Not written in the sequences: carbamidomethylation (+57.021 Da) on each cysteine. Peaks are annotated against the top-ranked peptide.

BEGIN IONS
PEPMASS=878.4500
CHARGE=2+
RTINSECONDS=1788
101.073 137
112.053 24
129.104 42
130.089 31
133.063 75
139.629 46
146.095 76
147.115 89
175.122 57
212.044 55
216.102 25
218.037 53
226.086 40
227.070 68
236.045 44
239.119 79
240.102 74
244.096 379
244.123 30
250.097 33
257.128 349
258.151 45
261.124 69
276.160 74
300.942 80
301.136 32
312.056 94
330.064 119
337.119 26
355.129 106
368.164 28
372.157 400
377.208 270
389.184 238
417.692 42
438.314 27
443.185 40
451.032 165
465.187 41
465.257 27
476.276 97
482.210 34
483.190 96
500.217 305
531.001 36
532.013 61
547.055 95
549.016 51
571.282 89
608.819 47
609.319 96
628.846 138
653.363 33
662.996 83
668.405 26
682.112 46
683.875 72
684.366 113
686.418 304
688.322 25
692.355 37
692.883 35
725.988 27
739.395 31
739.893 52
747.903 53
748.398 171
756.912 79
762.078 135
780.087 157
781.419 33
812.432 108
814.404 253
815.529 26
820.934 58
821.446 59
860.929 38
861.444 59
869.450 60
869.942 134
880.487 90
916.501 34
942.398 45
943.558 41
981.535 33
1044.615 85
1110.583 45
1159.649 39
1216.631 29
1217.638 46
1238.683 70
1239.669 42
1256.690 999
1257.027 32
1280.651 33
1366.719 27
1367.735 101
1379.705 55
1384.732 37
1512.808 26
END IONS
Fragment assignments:
y1 147.115
y2 276.160
y3 377.208
y4 476.276
y6 686.418
y8 943.558
y9 1044.615
y10 1159.649
y11 1256.690
y11 2+ 628.846
y12 2+ 692.883
y13 1512.808
y13 2+ 756.912
y14 2+ 820.934
b2 244.096
b3 372.157
b4 500.217
b8 942.398
b12 1379.705
y1-H2O 129.104
y1-NH3 130.089
y2-H2O 258.151
y6-H2O 668.405
y11-H2O 1238.683
y11-NH3 1239.669
y12-NH3 1367.735
y12-H2O 2+ 683.875
y12-NH3 2+ 684.366
y13-H2O 2+ 747.903
y13-NH3 2+ 748.398
y14-NH3 2+ 812.432
b2-H2O 226.086
b2-NH3 227.070
b3-NH3 355.129
b4-H2O 482.210
b4-NH3 483.190
a2 216.102
precursor-H2O 2+ 869.450
precursor-NH3 2+ 869.942
int. QQ 257.128
int. KPIV 438.314
int. PDTE 443.185
int. PDTEK 571.282
immonium Q 101.073
Best hit: DQQQPDTEKPIVTEK
Conf.: 99%
PTMs: none
Chemical formula: C74H122N20O29
Share of listed intensity explained: 62%
Backbone bonds with an ion: 13 of 14
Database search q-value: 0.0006
Taxon: Carnobacterium maltaromaticum
Residues whose order the peaks leave open: P10-I11

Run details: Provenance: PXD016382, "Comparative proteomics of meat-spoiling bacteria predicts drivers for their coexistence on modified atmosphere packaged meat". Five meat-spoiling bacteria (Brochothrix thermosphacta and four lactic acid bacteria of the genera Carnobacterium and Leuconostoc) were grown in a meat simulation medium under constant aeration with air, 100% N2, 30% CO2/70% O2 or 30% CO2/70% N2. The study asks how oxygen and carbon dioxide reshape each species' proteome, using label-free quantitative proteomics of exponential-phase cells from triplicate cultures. The digest was prepared with trypsin. Fragmentation: HCD; instrument: Q Exactive HF-X.